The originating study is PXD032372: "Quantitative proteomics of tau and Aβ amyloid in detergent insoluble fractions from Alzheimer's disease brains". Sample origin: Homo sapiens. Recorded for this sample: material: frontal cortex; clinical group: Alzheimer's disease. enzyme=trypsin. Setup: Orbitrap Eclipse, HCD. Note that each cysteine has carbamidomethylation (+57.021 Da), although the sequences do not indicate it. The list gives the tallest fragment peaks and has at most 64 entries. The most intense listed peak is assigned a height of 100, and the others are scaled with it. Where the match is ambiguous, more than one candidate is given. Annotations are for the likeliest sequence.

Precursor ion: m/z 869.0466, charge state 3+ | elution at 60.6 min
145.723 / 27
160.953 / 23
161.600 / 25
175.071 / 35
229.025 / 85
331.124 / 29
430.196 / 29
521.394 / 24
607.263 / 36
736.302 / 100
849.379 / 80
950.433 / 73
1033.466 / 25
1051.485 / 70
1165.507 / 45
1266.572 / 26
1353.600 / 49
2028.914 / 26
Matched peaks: 607.263 y5, 736.302 y6 +E, 849.379 y7 +I, 950.433 y8 +T, 1051.485 y9 +T, 1165.507 y10 +N, 1266.572 y11 +T, 1353.600 y12 +S, 175.071 b2 +SS, 1033.466 y9-18, 331.124 b4-18, 430.196 b5-18
Likeliest peptide: SSSSVQLMESSESTNTTIEDEDTK
Match confidence: good
Calculated monoisotopic mass: 2604.1232 Da; Error: -2.0 ppm; Share of listed intensity explained: 74%; Backbone bonds with an ion: 9 of 23; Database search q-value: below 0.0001; Taxon: Homo sapiens; Observed mass: 2604.118 Da